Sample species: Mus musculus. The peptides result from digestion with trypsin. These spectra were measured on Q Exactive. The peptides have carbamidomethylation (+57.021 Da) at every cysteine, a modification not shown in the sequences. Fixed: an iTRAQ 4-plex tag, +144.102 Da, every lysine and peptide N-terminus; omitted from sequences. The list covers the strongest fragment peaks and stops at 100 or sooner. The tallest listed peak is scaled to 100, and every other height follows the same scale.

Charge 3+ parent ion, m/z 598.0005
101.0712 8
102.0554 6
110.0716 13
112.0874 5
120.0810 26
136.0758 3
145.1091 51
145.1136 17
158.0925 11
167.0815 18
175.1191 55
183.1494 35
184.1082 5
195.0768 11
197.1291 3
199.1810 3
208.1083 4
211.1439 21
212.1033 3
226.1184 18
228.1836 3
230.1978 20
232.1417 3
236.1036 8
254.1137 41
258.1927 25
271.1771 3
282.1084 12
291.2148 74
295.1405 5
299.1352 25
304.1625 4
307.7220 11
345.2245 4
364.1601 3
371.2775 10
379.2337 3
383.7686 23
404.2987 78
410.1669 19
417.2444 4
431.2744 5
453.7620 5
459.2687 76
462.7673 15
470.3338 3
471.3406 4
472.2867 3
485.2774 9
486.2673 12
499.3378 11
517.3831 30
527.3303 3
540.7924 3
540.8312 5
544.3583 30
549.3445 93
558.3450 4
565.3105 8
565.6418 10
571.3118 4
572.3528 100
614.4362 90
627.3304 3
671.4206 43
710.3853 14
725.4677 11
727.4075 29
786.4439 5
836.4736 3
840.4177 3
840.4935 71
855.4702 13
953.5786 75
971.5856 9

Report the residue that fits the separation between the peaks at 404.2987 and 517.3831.
The spacing comes out at 113.0844. That corresponds to leucine or isoleucine (L/I), residue mass 113.0841.

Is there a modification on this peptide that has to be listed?
Yes. Modification list: phosphorylation on S7.

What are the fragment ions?
y1 +K at 291.2148, y2 +L at 404.2987, y3 +L at 517.3831, y4 +P at 614.4362, y4^2 at 307.7220, b1 +S at 232.1417, b2 +L at 345.2245, b3 +N at 459.2687, b4 +L at 572.3528, b5 +V at 671.4206, b6 +D at 786.4439, y5-NH3 at 725.4677, b7-H3PO4 at 855.4702, a3 at 431.2744, a4 at 544.3583, immonium Q at 101.0712, intact tag at 145.1091

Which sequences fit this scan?
SLNLVDS[+79.9663]PQPLLK
Conf.: 0.99
Not ruled out: -

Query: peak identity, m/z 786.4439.
The ion b6 gives the peak at m/z 786.4439; it corresponds to the first 6 residues (SLNLVD), charge 1+.

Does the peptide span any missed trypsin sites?
Missed sites: 0.

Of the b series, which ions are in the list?
b1, b2, b3, b4, b5 and b6.